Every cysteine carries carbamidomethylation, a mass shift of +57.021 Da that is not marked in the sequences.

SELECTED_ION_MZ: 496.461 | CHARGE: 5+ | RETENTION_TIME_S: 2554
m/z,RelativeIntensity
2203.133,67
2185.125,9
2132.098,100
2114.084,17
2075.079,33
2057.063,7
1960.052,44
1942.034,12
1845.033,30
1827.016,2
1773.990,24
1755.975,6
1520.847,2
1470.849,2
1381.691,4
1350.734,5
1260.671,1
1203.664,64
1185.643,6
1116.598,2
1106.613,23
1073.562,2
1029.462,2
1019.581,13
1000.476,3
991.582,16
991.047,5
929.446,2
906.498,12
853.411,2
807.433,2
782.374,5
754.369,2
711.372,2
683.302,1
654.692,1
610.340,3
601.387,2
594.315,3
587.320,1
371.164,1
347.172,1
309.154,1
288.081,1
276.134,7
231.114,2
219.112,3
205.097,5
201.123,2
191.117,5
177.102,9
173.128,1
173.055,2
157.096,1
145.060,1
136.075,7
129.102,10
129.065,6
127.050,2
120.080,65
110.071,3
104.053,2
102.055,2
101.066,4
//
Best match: AGFAGDDAPRAVFPSIVGRPRHQG
Probability: 99%
Next best: none found
PTMs: none; Elemental formula: C109H168N36O31; Calculated mass: 2477.2676 Da; Matched intensity: 87%; Cleavages seen: 15 of 23; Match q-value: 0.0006; Neutral mass: 2477.269 Da; Residues whose order the peaks leave open: A1-G2, P9-R10, G18-G24
Ions assigned: 807.43 -> y7+, 906.50 -> y8+ +V, 1019.58 -> y9+ +I, 1106.61 -> y10+ +S, 1203.66 -> y11+ +P, 1350.73 -> y12+ +F, 1520.85 -> y14+ +AV, 1773.99 -> y16+ +PR, 1845.03 -> y17+ +A, 1960.05 -> y18+ +D, 2075.08 -> y19+ +D, 2132.10 -> y20+ +G, 711.37 -> y20+++, 2203.13 -> y21+ +A, 129.07 -> b2+ +AG, 276.13 -> b3+ +F, 347.17 -> b4+ +A, 1029.46 -> b11+, 1755.98 -> y16-H2O+, 1827.02 -> y17-H2O+, 1942.03 -> y18-H2O+, 2057.06 -> y19-H2O+, 2114.08 -> y20-H2O+, 2185.13 -> y21-H2O+, 129.10 -> VG-CO internal, 145.06 -> GD-CO internal, 157.10 -> VG internal, 173.06 -> GD internal, 173.13 -> SI-CO internal, 177.10 -> GF-CO internal, 191.12 -> FA-CO internal, 201.12 -> SI internal, 205.10 -> GF internal, 219.11 -> FA internal, 288.08 -> GDD internal, 110.07 -> imm. H, 120.08 -> imm. F

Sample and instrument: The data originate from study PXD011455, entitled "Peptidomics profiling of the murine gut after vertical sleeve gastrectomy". Sample organism: Mus musculus. Undigested sample; no protease applied. MS instrument: Q Exactive.